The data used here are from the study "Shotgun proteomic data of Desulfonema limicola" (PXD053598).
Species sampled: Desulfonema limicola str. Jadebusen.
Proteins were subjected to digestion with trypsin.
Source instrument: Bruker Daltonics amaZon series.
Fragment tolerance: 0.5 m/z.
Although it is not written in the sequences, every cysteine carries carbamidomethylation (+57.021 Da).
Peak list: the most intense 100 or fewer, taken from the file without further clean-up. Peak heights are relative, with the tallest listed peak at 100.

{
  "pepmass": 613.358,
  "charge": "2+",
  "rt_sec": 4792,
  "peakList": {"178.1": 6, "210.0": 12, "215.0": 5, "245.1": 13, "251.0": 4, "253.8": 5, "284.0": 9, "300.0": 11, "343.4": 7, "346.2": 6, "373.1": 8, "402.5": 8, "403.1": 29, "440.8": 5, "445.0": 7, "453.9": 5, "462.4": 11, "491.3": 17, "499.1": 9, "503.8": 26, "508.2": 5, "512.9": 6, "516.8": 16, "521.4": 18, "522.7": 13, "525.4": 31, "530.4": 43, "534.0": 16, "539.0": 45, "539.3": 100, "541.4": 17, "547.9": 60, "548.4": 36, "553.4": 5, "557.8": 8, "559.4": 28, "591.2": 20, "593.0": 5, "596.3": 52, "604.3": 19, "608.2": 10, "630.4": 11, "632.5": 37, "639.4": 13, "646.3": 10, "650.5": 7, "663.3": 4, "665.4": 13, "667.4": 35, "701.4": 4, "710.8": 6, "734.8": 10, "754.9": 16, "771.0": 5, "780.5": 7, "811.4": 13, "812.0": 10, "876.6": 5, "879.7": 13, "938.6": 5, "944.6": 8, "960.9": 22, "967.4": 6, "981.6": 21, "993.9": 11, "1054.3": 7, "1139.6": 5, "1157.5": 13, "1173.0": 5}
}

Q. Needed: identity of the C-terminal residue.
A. Leucine or isoleucine, i.e. L/I.

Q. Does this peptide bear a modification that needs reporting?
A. The answer is no.

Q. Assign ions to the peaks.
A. y2 = 245.1, y3 = 346.2, b10^2 = 440.8, b11^2 = 491.3, b6-NH3 = 508.2, b6 = 525.4, y5-H2O = 541.4, b12^2 = 547.9, y5 = 559.4, b7 = 596.3, precursor-H2O^2 = 604.3, y6 = 630.4, a8 = 639.4, b8 = 667.4, y7 = 701.4, b11 = 981.6

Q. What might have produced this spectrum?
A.
1. GNKGPAAANVTIL (confidence 0.99)

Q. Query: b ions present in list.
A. b6, b7, b8, b10, b11 and b12.